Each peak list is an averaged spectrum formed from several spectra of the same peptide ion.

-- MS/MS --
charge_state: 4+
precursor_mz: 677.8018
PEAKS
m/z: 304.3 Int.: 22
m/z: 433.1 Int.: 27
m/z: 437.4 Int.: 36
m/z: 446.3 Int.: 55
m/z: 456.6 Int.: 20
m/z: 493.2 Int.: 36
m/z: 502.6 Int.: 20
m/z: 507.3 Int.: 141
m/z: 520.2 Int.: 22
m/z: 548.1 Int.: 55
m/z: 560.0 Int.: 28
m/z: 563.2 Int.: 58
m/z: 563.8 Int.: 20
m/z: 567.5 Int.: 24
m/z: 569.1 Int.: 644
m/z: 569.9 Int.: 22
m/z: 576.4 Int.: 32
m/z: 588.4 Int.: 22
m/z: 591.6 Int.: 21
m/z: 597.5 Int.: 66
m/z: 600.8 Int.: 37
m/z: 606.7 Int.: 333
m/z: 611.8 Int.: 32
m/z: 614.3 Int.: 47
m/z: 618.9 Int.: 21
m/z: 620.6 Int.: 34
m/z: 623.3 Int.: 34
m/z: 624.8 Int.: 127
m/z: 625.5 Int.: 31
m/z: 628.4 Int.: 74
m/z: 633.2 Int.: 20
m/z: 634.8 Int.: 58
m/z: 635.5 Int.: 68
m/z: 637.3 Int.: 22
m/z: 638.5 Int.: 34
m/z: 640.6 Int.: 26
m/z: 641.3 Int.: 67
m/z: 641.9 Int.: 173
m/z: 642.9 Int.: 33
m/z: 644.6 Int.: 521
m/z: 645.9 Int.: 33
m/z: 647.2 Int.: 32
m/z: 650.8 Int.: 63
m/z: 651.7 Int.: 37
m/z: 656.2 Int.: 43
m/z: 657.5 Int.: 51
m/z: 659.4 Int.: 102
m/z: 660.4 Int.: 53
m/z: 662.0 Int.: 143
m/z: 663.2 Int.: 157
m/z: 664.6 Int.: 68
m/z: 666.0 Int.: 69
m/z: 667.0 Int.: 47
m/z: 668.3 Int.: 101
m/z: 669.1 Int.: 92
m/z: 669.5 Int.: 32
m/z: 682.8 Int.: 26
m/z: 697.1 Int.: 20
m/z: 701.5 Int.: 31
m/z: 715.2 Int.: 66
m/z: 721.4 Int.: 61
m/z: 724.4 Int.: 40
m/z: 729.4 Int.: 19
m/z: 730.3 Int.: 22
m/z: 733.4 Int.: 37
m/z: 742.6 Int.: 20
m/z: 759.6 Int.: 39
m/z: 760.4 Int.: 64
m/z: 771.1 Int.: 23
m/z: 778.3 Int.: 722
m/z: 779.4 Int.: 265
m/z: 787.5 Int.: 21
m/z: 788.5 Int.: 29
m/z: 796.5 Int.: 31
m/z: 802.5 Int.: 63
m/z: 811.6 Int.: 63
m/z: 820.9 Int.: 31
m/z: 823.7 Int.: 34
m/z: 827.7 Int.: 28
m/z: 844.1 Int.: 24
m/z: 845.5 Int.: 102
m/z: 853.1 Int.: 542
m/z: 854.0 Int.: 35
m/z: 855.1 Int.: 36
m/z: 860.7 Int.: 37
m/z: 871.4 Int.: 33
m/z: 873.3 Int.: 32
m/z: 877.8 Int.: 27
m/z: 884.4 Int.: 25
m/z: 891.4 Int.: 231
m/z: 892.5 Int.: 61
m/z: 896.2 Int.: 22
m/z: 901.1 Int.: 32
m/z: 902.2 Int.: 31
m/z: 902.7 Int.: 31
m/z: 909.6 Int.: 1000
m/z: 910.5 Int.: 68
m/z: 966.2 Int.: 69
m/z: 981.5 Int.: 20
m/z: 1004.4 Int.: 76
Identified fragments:
433.1 → y3
663.2 → y5
778.3 → y6
891.4 → y7
1004.4 → y8
853.1 → b14^2+
569.1 → b14^3+
909.6 → b15^2+
606.7 → b15^3+
644.6 → b16^3+
845.5 → b21^3+
892.5 → y7 isotope
Potential peptides:
  KYIYGGHVAEYM(ox)EM(ox)LIDDDEER - 0.99
Mods: oxidation on M12 and oxidation on M14
Chemical formula: C117H174N28O42S2
Intensity explained: 51%
Residues the ladder does not order: K1-M14

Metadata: Organism(s): Schizosaccharomyces pombe. The technique used to fragment the peptides was CID. Fragments were measured at unit resolution, so match them within 0.5 m/z.